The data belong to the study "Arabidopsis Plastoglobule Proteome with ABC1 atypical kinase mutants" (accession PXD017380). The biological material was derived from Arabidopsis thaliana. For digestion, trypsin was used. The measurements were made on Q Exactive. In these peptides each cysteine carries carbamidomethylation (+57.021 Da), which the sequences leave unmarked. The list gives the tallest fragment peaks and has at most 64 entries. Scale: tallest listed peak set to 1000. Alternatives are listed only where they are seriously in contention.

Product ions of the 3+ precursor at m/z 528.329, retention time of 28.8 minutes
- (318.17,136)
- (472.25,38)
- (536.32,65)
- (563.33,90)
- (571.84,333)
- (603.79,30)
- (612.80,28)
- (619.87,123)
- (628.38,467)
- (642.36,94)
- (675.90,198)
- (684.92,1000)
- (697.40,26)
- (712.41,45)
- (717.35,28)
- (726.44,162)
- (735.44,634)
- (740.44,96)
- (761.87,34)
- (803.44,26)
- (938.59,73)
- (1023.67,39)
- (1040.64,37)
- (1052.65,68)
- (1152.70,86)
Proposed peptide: LTLIALRNEKINGK [0.99]
Elemental formula: C70H127N21O20; Matched intensity: 83%
Assignments: 684.92 [y12^2+], 735.44 [y13^2+], 628.38 [y11^2+], 571.84 [y10^2+], 675.90 [y12-18^2+], 726.44 [y13-18^2+], 318.17 [y3], 619.87 [y11-17^2+], 563.33 [y10-17^2+], 1152.70 [b10], 536.32 [y9^2+]